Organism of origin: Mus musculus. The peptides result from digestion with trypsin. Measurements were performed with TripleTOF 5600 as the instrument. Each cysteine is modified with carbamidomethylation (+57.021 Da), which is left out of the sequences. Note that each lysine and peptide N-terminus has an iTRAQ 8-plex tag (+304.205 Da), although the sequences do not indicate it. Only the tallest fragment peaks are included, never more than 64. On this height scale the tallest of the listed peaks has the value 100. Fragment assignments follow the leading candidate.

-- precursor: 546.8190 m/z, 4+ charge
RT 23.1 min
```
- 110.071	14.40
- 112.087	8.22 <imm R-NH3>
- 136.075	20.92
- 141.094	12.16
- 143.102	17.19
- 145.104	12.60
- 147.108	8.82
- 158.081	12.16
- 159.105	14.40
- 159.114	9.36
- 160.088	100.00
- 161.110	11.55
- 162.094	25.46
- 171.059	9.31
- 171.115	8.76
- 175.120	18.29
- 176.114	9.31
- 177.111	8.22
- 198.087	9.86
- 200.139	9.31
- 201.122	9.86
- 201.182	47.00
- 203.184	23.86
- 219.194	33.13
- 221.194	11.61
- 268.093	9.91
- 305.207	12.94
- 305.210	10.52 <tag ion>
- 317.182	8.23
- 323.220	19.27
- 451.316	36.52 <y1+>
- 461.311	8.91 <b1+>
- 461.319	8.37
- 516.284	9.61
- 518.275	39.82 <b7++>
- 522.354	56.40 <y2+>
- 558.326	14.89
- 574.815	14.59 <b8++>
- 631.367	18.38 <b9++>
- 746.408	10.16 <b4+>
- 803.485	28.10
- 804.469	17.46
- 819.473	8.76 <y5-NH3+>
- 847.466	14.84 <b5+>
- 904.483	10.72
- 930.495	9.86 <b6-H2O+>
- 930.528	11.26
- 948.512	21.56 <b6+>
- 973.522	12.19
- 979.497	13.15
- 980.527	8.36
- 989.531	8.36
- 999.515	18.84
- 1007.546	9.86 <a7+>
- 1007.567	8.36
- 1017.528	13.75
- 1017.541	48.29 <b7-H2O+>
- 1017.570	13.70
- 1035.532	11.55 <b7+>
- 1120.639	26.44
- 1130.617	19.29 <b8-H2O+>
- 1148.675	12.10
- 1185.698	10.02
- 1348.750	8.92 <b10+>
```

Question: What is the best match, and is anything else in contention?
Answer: RGNNTTSLLSQSVAK, 99%